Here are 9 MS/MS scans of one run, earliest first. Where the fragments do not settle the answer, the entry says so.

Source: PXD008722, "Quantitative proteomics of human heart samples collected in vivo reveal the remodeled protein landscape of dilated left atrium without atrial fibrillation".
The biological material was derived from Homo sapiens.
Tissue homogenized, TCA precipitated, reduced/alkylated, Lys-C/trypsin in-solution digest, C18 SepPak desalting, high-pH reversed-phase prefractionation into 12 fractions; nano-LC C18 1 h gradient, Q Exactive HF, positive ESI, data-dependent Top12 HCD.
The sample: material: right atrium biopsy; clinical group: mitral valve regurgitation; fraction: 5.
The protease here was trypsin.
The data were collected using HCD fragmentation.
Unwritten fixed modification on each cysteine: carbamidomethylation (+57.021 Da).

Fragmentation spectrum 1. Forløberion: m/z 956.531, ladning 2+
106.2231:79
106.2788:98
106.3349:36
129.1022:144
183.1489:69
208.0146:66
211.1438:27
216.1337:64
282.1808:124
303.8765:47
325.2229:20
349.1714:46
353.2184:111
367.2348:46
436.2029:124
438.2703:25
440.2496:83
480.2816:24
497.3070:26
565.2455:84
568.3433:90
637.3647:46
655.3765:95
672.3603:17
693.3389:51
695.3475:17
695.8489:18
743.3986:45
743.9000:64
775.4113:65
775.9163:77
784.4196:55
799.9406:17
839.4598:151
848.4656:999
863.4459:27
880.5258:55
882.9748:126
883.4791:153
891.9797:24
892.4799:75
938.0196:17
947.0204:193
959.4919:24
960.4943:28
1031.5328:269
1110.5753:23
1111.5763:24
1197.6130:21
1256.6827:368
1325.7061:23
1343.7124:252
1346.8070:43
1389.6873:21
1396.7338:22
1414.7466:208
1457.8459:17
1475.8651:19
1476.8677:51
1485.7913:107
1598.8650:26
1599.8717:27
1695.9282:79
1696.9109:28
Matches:
- SKPLAASPKPAGLKESSDK at M+1 (prob. 99%)
Labelled peaks:
ion	m/z
y1-H2O	129.1022
int(PL-CO)	183.1489
int(PL)	211.1438
b2	216.1337
int(PLA)	282.1808
y3	349.1714
int(PLAA)	353.2184
y4	436.2029
int(PLAAS)	440.2496
b5-NH3	480.2816
b5	497.3070
y5	565.2455
b6	568.3433
b7-H2O	637.3647
b7	655.3765
y13++	672.3603
y6	693.3389
y15++	743.3986
y15++ isotope	743.9000
y16++	799.9406
y17-H2O++	839.4598
y17++	848.4656
y8	863.4459
b9	880.5258
b18++	882.9748
b18++ isotope	883.4791
p-H2O++	947.0204
y10	1031.5328
y12	1256.6827
y13-H2O	1325.7061
y13	1343.7124
b14	1346.8070
y14-H2O	1396.7338
y14	1414.7466
b15-H2O	1457.8459
b15	1475.8651
b15 isotope	1476.8677
y15	1485.7913
y16	1598.8650
y16 isotope	1599.8717
y17	1695.9282

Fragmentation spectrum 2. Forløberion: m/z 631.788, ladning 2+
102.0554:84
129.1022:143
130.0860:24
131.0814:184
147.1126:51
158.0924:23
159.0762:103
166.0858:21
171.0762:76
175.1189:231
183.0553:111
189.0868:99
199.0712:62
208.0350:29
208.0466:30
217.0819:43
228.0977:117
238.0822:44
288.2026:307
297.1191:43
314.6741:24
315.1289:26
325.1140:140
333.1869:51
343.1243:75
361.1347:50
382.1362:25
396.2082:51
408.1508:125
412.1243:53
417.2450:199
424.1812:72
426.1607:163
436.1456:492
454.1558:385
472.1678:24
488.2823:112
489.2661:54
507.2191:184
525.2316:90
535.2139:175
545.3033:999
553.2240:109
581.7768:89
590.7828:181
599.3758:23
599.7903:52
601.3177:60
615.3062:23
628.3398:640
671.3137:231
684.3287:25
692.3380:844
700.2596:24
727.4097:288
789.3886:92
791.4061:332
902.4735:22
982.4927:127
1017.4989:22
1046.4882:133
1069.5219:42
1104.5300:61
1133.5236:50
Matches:
- ESN(-17.03)GTVM(+15.99)GAELR (prob. 70%)
Labelled peaks:
ion	m/z
a1	102.0554
int(GT-CO)	131.0814
y1-NH3	158.0924
int(GT)	159.0762
y1	175.1189
a2	189.0868
b2-H2O	199.0712
b2	217.0819
y2	288.2026
int(SN(-17.03)GT)	343.1243
y7++	396.2082
y3	417.2450
b5-H2O	454.1558
b5	472.1678
y4	488.2823
y5	545.3033
b6-H2O	553.2240
p-CH4SO++	599.7903
y6-CH4SO	628.3398
y6	692.3380
b7-H2O	700.2596
y7-CH4SO	727.4097
y7	791.4061
y10-CH4SO	982.4927
y10	1046.4882
y11-CH4SO	1069.5219
y11	1133.5236

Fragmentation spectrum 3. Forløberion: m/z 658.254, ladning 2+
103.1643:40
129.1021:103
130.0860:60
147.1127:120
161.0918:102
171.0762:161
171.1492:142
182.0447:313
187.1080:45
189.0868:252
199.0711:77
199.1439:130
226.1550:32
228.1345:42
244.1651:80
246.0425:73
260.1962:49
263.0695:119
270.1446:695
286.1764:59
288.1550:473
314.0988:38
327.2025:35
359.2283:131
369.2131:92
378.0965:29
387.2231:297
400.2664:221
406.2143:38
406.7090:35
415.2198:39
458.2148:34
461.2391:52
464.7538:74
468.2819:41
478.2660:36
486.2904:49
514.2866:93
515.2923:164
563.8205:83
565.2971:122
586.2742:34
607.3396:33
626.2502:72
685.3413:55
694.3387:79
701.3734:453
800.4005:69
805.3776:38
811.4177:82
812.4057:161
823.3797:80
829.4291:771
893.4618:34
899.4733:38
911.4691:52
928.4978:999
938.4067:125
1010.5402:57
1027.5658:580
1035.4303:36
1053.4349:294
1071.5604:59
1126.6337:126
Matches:
- DM(+15.99)DDEESW(+31.99)IK (prob. 40%)
Labelled peaks:
ion	m/z
y1-H2O	129.1021
y1-NH3	130.0860
y1	147.1127
b2-CH4SO	199.0711
y2	260.1962
b2	263.0695
b3-CH4SO	314.0988
b3	378.0965
y3-NH3	461.2391
y3	478.2660
y4	565.2971
p-CH4SO++	626.2502
y5	694.3387
y6-H2O	805.3776
y6	823.3797
y7	938.4067
y8-H2O	1035.4303
y8	1053.4349

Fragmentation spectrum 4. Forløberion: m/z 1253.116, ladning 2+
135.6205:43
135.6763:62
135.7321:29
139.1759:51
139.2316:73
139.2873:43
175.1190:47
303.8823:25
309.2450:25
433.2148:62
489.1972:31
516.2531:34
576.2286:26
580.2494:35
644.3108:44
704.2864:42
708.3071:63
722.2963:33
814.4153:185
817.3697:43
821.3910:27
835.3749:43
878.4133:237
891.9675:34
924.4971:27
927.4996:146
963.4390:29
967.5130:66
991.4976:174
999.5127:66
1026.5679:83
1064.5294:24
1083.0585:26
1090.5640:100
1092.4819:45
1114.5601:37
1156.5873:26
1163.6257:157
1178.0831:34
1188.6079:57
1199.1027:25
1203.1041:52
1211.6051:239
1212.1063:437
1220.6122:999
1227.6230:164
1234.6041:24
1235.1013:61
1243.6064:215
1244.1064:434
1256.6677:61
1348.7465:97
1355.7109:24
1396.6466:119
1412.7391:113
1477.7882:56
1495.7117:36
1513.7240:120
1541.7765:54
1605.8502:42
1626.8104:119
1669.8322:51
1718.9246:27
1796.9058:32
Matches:
- EFTESQLQEGKHVIGLQM(+15.99)GSNR at M+1 (prob. 99%)
Labelled peaks:
ion	m/z
y1	175.1190
y4	433.2148
b4-H2O	489.1972
y5-CH4SO	516.2531
b5-H2O	576.2286
y5	580.2494
y6-CH4SO	644.3108
b6-H2O	704.2864
y6	708.3071
b6	722.2963
y8-CH4SO	814.4153
b7-H2O	817.3697
y7	821.3910
b7	835.3749
y8	878.4133
y16++	891.9675
y9-CH4SO	927.4996
b8	963.4390
y18-CH4SO++	967.5130
y9	991.4976
y18++	999.5127
y10-CH4SO	1026.5679
y10	1090.5640
b9	1092.4819
y20++	1114.5601
y11-CH4SO	1163.6257
p-CH4SO++	1220.6122
y11	1227.6230
p-H2O++	1243.6064
p-NH3++	1244.1064
y13-CH4SO	1348.7465
y12	1355.7109
b12-H2O	1396.6466
y13	1412.7391
y14-CH4SO	1477.7882
b13-H2O	1495.7117
b13	1513.7240
y14	1541.7765
y15-CH4SO	1605.8502
b14	1626.8104
y15	1669.8322
y16-CH4SO	1718.9246
b16	1796.9058

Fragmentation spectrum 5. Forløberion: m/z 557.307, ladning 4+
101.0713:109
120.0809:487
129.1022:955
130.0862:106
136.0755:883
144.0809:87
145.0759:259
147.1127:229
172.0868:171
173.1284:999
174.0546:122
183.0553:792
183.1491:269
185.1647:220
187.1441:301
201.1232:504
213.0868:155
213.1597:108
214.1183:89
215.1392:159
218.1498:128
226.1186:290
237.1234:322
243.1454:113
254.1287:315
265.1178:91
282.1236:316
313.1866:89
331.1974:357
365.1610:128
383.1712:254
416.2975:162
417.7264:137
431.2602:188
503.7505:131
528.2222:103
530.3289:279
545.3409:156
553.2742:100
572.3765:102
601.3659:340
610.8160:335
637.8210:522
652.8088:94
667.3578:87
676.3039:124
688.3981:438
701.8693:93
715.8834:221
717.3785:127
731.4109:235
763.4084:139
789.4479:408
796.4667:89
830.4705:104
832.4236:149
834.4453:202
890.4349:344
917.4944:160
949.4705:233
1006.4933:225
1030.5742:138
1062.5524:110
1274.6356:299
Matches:
- TVLTGTKDTIYSGVTSAVNVAK at M+1 (prob. 90%)
Labelled peaks:
ion	m/z
y1-H2O	129.1022
y1-NH3	130.0862
imm Y	136.0755
y1	147.1127
a2	173.1284
b2	201.1232
y2	218.1498
int(VNV)	313.1866
y4	431.2602
y5	530.3289
y6	601.3659
y7	688.3981
y8	789.4479
b9	917.4944
b10	1030.5742

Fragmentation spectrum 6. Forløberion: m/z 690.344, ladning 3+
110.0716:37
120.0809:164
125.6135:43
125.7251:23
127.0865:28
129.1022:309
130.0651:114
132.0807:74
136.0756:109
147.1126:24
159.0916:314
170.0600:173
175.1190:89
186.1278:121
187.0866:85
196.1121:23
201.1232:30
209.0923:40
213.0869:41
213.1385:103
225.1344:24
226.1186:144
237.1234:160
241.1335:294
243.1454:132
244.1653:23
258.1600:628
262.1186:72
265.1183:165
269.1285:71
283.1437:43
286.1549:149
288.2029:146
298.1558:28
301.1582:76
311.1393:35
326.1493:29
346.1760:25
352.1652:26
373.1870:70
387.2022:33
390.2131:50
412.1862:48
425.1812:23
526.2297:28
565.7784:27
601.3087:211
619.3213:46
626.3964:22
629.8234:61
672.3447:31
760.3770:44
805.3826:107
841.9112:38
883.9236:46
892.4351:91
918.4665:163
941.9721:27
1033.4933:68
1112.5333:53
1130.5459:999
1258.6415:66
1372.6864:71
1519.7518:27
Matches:
- WVTYFNKPDIDAW(+15.99)ELR (prob. 75%)
Labelled peaks:
ion	m/z
imm F	120.0809
imm Y	136.0756
imm W	159.0916
y1	175.1190
int(VT)	201.1232
int(PD)	213.0869
int(TY-CO)	237.1234
int(NK)	243.1454
a2	258.1600
int(FN)	262.1186
int(TY)	265.1183
int(YF-CO)	283.1437
b2	286.1549
y2	288.2029
y4-H2O++	301.1582
int(YF)	311.1393
b3	387.2022
int(FNK)	390.2131
int(TYF)	412.1862
int(YFN)	425.1812
int(TYFN)	526.2297
y9++	565.7784
y4-H2O	601.3087
y4	619.3213
y10++	629.8234
y5-H2O	672.3447
y12++	760.3770
y6	805.3826
y13++	841.9112
y14-NH3++	883.9236
y14++	892.4351
y7	918.4665
y15++	941.9721
y8	1033.4933
y9-H2O	1112.5333
y9	1130.5459
y10	1258.6415
y11	1372.6864
y12	1519.7518

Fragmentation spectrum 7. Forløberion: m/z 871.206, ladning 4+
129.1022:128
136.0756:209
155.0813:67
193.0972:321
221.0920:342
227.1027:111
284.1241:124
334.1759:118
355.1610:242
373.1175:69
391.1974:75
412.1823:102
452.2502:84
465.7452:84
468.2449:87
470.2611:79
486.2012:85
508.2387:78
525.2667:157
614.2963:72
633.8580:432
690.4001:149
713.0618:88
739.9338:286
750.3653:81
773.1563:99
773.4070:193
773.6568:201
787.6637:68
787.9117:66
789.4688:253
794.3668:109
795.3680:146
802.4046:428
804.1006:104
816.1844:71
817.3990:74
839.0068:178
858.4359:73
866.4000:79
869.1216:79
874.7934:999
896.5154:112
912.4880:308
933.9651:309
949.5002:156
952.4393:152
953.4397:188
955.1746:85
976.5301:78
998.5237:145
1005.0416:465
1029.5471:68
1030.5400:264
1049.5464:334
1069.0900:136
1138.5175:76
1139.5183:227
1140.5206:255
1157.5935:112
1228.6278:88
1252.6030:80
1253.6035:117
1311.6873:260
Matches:
- GYLGPEQLPDCLKGCDVVVIPAGVPRKPGMTR at M+2 (prob. 99%)
Labelled peaks:
ion	m/z
imm Y	136.0756
int(GP)	155.0813
a2	193.0972
b2	221.0920
int(PE)	227.1027
int(GPE)	284.1241
b3	334.1759
int(PEQ)	355.1610
int(PDC)	373.1175
b4	391.1974
int(GPEQ)	412.1823
int(PEQL)	468.2449
int(LPDC)	486.2012
int(PDCLK)	614.2963
y12++	633.8580
y13++	690.4001
y20+++	713.0618
y14++	739.9338
y15++	789.4688
y22+++	804.1006
y16++	839.0068
b8	858.4359
y24+++	874.7934
y17++	896.5154
y25+++	912.4880
y26+++	955.1746
y18++	976.5301
y19++	1005.0416
y28+++	1030.5400
y29+++	1049.5464
y20++	1069.0900
y24++	1311.6873

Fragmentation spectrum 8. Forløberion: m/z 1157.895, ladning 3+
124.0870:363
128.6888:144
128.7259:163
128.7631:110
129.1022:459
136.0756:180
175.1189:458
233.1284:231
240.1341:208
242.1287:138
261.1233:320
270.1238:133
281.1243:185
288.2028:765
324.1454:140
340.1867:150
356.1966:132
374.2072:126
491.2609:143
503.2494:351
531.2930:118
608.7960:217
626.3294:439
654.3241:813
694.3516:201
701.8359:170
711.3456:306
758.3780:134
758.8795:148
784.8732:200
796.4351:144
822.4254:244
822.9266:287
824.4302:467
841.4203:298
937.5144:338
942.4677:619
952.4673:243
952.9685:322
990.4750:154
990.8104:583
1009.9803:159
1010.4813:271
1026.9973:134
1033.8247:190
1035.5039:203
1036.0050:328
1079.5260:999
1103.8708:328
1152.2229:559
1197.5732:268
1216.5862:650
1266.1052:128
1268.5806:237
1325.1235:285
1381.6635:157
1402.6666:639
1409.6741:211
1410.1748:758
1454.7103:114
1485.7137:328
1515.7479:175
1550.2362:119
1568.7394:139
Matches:
- YPIE(+14.02)HGIITNWDDMEKIWHHTFYNELR (prob. 80%)
Labelled peaks:
ion	m/z
imm Y	136.0756
y1	175.1189
a2	233.1284
b2	261.1233
int(E(+14.02)H)	281.1243
y2	288.2028
int(WH)	324.1454
b3-H2O	356.1966
b3	374.2072
int(PIE(+14.02)H)	491.2609
y4	531.2930
y9++	608.7960
a5	626.3294
b5	654.3241
y5	694.3516
y10++	701.8359
b6	711.3456
y11++	758.3780
y11++ isotope	758.8795
b13++	784.8732
a7	796.4351
y12++	822.4254
y12++ isotope	822.9266
b7	824.4302
y6	841.4203
b8	937.5144
y7	942.4677
y14++	952.4673
y14++ isotope	952.9685
y15++	1009.9803
y15++ isotope	1010.4813
b17-NH3++	1026.9973
b17++	1035.5039
b17++ isotope	1036.0050
y8	1079.5260
p-NH3+++	1152.2229
y9	1216.5862
y10	1402.6666
y22++	1409.6741
y11	1515.7479
b13	1568.7394

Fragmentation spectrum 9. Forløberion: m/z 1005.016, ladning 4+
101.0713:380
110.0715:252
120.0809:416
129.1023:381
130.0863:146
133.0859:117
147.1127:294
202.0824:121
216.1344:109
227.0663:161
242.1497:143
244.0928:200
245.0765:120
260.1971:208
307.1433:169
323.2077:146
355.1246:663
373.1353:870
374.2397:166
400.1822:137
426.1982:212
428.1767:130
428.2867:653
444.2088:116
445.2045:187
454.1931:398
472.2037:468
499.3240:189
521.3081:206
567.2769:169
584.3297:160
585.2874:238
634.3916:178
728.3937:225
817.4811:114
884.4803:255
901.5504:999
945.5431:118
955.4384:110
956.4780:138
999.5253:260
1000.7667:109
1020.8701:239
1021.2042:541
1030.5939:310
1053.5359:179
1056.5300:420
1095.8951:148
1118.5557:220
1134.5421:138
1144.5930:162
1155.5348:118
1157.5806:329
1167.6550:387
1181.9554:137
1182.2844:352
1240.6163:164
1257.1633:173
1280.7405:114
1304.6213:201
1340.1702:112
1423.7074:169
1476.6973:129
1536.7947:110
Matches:
- EDQVLQQNPPKFDKIEDMAM(+15.99)LTFLHEPAVLFNLK at M+2 (prob. 50%)
- EDQVLQQNPPKFDKIEDM(+15.99)AMLTFLHEPAVLFNLK at M+2 (prob. 40%)
Labelled peaks (first sequence):
ion	m/z
imm Q	101.0713
imm H	110.0715
imm F	120.0809
y1-H2O	129.1023
y1-NH3	130.0863
y1	147.1127
b2-H2O	227.0663
int(LQ)	242.1497
int(DQ)	244.0928
b2	245.0765
y2	260.1971
int(PPK)	323.2077
b3-H2O	355.1246
b3	373.1353
y3	374.2397
a4	444.2088
b4-H2O	454.1931
b4	472.2037
y4	521.3081
b5-H2O	567.2769
y10++	584.3297
b5	585.2874
y5	634.3916
y8	901.5504
y26+++	1020.8701
y26+++ isotope	1021.2042
y9	1030.5939
y18++	1053.5359
y10	1167.6550
y30+++	1181.9554
y30+++ isotope	1182.2844
y11	1280.7405